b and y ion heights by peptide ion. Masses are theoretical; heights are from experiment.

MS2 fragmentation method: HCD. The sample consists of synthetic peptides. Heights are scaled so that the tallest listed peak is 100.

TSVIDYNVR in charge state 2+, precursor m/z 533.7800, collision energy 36
779.405 -> I=100 "y6"
666.321 -> I=91 "y5"
551.294 -> I=78 "y4"
878.473 -> I=37 "y7"
189.087 -> I=29 "b2"
175.119 -> I=15 "y1"
965.505 -> I=9 "y8"
388.230 -> I=6 "y3"
288.155 -> I=6 "b3"
274.187 -> I=4 "y2"
390.206 -> I=1 "y6(2+)"

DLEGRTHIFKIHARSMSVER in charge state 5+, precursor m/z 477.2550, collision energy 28
535.275 -> I=100 "b9(2+)"
593.311 -> I=63 "y10(2+)"
730.893 -> I=62 "y12(2+)"
536.769 -> I=55 "y9(2+)"
229.118 -> I=51 "b2"
657.359 -> I=46 "y11(2+)"
487.598 -> I=42 "y12(3+)"
468.240 -> I=39 "y8(2+)"
525.293 -> I=36 "y13(3+)"
175.119 -> I=31 "y1"
358.182 -> I=18 "y9(3+)"
599.322 -> I=15 "b10(2+)"
483.265 -> I=10 "b12(3+)"
655.864 -> I=9 "b11(2+)"
395.877 -> I=8 "y10(3+)"
660.679 -> I=7 "b17(3+)"
438.575 -> I=7 "y11(3+)"
787.435 -> I=7 "y13(2+)"
809.390 -> I=6 "b7"
405.199 -> I=6 "b7(2+)"
304.162 -> I=4 "y2"

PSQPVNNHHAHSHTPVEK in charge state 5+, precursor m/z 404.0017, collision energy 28
313.151 -> I=100 "b3"
503.243 -> I=98 "y13(3+)"
410.203 -> I=96 "b4"
472.277 -> I=77 "y4"
236.642 -> I=47 "y4(2+)"
276.155 -> I=36 "y2"
147.113 -> I=35 "y1"
568.617 -> I=30 "y15(3+)"
571.789 -> I=27 "y10(2+)"
465.229 -> I=22 "y12(3+)"
427.215 -> I=20 "y11(3+)"
640.314 -> I=18 "y17(3+)"
640.318 -> I=18 "y11(2+)"
573.324 -> I=16 "y5"
375.224 -> I=14 "y3"
185.092 -> I=12 "b2"
536.266 -> I=12 "y14(3+)"
399.211 -> I=12 "y7(2+)"
481.892 -> I=12 "b13(3+)"
611.303 -> I=12 "y16(3+)"
610.289 -> I=11 "b11(2+)"
287.166 -> I=11 "y5(2+)"
467.741 -> I=10 "y8(2+)"
355.695 -> I=9 "y6(2+)"
797.415 -> I=8 "y7"
754.361 -> I=7 "y13(2+)"

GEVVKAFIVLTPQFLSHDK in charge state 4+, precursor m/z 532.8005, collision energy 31
486.251 -> I=100 "y8(2+)"
971.495 -> I=46 "y8"
731.409 -> I=33 "b7"
536.775 -> I=32 "y9(2+)"
746.383 -> I=29 "y6"
187.071 -> I=25 "b2"
844.493 -> I=21 "b8"
599.315 -> I=12 "y5"
584.340 -> I=12 "b6"
286.140 -> I=10 "b3"
874.442 -> I=9 "y7"
1072.542 -> I=8 "y9"
943.561 -> I=8 "b9"
262.140 -> I=7 "y2"
593.317 -> I=7 "y10(2+)"
147.113 -> I=7 "y1"
399.199 -> I=6 "y3"
642.851 -> I=5 "y11(2+)"
385.208 -> I=5 "b4"
1185.626 -> I=3 "y10"
437.725 -> I=3 "y7(2+)"
366.208 -> I=2 "b7(2+)"
324.503 -> I=2 "y8(3+)"
513.303 -> I=2 "b5"
373.695 -> I=1 "y6(2+)"
699.393 -> I=1 "y12(2+)"
579.350 -> I=1 "b11(2+)"
581.998 -> I=1 "y15(3+)"
808.446 -> I=1 "y14(2+)"
1284.695 -> I=1 "y11"
358.186 -> I=1 "y9(3+)"

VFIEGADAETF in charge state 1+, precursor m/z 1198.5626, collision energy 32
247.144 -> I=100 "b2"
360.228 -> I=26 "b3"
732.356 -> I=20 "b7"
489.271 -> I=15 "b4"
267.134 -> I=13 "y2"
617.329 -> I=11 "b6"
803.393 -> I=9 "b8"
166.086 -> I=8 "y1"
546.292 -> I=8 "b5"
932.436 -> I=4 "b9"
396.177 -> I=3 "y3"
839.342 -> I=3 "y8"

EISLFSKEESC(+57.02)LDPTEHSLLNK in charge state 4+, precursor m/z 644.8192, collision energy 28
712.342 -> I=100 "b12(2+)"
712.009 -> I=98 "y18(3+)"
519.783 -> I=74 "y9(2+)"
778.714 -> I=74 "y20(3+)"
662.986 -> I=44 "y17(3+)"
577.296 -> I=22 "y10(2+)"
749.704 -> I=19 "y19(3+)"
1038.558 -> I=14 "y9"
757.369 -> I=13 "y13(2+)"
633.975 -> I=13 "y16(3+)"
243.134 -> I=13 "b2"
261.156 -> I=10 "y2"
713.853 -> I=9 "y12(2+)"
886.412 -> I=8 "y15(2+)"
147.113 -> I=8 "y1"
711.415 -> I=7 "y6"
772.707 -> I=6 "b20(3+)"
574.356 -> I=5 "y5"
840.457 -> I=5 "y7"
1067.510 -> I=5 "y18(2+)"
330.166 -> I=3 "b3"
1153.585 -> I=3 "y10"
356.211 -> I=3 "y6(2+)"
374.240 -> I=3 "y3"
993.975 -> I=3 "y17(2+)"
476.238 -> I=3 "y12(3+)"
471.256 -> I=2 "y8(2+)"

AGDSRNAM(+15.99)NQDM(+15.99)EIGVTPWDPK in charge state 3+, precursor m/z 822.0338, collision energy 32
244.166 -> I=100 "y2"
899.462 -> I=82 "y8"
642.325 -> I=56 "y5"
819.341 -> I=35 "b8"
743.372 -> I=34 "y6"
588.739 -> I=23 "b11(2+)"
1012.546 -> I=20 "y9"
1176.470 -> I=18 "b11"
672.306 -> I=18 "b7"
933.384 -> I=17 "b9"
1061.443 -> I=16 "b10"
147.113 -> I=16 "y1"
662.256 -> I=15 "b12(2+)"
601.269 -> I=12 "b6"
726.778 -> I=11 "b13(2+)"
1452.548 -> I=10 "b13"
359.193 -> I=10 "y3"
467.196 -> I=9 "b9(2+)"
842.441 -> I=9 "y7"
129.066 -> I=7 "b2"
1141.589 -> I=7 "y10"

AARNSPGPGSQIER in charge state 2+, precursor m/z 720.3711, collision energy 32
175.119 -> I=100 "y1"
940.485 -> I=92 "y9"
1265.623 -> I=67 "b13"
1141.560 -> I=39 "y11"
500.258 -> I=37 "b5"
1027.517 -> I=34 "y10"
299.183 -> I=27 "b3"
413.226 -> I=22 "b4"
654.332 -> I=18 "b7"
1023.497 -> I=18 "b11"
786.410 -> I=18 "y7"
843.432 -> I=14 "y8"
1136.581 -> I=14 "b12"
470.746 -> I=14 "y9(2+)"
649.334 -> I=10 "y12(2+)"
895.438 -> I=9 "b10"
304.162 -> I=8 "y2"
808.406 -> I=8 "b9"
512.252 -> I=8 "b11(2+)"
417.246 -> I=6 "y3"
545.304 -> I=6 "y4"
568.794 -> I=6 "b12(2+)"
633.315 -> I=6 "b13(2+)"